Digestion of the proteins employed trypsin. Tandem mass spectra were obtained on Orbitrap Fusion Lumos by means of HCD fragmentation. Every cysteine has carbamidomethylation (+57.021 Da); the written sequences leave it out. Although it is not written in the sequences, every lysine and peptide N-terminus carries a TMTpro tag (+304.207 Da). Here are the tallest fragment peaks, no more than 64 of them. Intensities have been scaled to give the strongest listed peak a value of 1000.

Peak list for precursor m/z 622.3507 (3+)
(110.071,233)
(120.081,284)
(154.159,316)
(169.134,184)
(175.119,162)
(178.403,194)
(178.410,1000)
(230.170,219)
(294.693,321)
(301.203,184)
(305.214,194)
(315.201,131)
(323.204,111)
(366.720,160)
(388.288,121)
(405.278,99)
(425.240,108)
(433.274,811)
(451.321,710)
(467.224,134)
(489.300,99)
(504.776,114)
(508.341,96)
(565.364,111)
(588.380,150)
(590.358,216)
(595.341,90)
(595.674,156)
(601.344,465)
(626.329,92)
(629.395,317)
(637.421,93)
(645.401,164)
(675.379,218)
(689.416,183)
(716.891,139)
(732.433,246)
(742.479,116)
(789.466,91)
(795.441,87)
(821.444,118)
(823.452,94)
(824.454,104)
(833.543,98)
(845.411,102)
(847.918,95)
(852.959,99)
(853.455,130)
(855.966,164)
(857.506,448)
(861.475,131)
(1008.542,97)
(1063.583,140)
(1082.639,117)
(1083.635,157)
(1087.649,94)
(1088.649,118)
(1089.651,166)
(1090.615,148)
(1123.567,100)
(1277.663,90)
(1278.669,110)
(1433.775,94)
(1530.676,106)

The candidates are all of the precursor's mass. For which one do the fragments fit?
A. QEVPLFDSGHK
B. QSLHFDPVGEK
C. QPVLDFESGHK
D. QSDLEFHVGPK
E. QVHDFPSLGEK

The answer is QPVLDFESGHK, option C. The b and y ion matches total 10 for A, 3 for B, 17 for C, 3 for D and 3 for E.

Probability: 99%
Peaks accounted for:
y1	451.321
y2	588.380
y2²⁺	294.693
y3	645.401
y3²⁺	323.204
y4	732.433
y4²⁺	366.720
y5	861.475
y6	1008.542
y6²⁺	504.776
y7	1123.567
y10²⁺	716.891
b1	433.274
b3	629.395
b4	742.479
b5	857.506
b9	1277.663
a1	405.278
PVLD internal	425.240
imm H	110.071
imm F	120.081
tag ion	305.214
b9 13C	1278.669